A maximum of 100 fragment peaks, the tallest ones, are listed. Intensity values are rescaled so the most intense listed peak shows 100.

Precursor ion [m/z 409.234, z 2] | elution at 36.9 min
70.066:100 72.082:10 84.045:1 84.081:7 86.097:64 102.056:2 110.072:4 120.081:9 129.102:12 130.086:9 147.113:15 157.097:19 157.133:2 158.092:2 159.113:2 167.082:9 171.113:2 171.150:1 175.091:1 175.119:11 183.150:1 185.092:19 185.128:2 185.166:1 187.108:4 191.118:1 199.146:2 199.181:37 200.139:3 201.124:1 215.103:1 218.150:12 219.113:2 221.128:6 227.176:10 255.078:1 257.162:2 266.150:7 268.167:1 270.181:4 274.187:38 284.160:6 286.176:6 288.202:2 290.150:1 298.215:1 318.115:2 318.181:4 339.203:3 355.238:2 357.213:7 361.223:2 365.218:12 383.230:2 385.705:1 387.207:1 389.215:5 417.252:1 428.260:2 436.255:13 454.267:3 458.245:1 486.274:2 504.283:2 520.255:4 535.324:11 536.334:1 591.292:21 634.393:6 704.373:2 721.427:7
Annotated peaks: y1 (175.119), y2 (274.187), y3 (389.215), y4 (520.255), y5 (591.292), y6 (704.373), b2 (227.176), b3 (298.215), y1-NH3 (158.092), y2-NH3 (257.162), a2 (199.181), AMD internal (318.115), imm V (72.082), imm L/I (86.097)
Proposed peptides:
1. LLAMDVR (0.99)
Bond coverage: 6 of 6
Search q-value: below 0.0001
Source protein: Alanine--tRNA ligase (alaS, Q0RF65)
Measured neutral mass: 816.453 Da
Order taken from the database: none

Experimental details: Source organism: Frankia alni ACN14a. The sample was digested using trypsin. Spectra were acquired on Q Exactive.